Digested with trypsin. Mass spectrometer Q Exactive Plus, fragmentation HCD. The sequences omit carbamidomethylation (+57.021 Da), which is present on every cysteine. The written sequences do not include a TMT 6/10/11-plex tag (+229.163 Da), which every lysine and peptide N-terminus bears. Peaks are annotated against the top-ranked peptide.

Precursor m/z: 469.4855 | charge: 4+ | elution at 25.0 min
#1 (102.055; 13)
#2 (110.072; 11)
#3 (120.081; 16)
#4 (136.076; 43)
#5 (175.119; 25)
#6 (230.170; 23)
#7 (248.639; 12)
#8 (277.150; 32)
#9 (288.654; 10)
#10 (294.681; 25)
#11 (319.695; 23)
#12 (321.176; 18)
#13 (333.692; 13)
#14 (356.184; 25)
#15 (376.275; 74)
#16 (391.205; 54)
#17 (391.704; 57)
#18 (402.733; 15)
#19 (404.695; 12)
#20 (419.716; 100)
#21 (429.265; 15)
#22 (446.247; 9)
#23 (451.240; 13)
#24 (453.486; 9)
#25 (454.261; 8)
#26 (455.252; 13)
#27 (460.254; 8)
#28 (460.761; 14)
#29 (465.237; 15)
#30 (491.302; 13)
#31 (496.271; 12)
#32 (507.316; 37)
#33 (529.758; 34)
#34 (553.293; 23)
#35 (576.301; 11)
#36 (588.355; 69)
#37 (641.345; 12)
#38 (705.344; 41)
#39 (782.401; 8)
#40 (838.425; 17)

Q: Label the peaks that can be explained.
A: y_1 376.275, y_2 507.316, b_2 454.261, b_4^2 356.184, b_5 782.401, b_5^2 391.704, b_6^2 465.237, b_7^2 529.758, p-64^4 453.486, Imm-E 102.055, Imm-H 110.072, Imm-F 120.081, Imm-Y 136.076, intact tag 230.170

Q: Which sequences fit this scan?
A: SHEQAFEYM(ox)MK
Estimated confidence: firm
Likely interfering peptide: AAGM(ox)ELPDK/3 at m/z 469.26, with b_3 429.265, y_2 491.302, b_4 576.301, y_3 588.355, b_5 705.344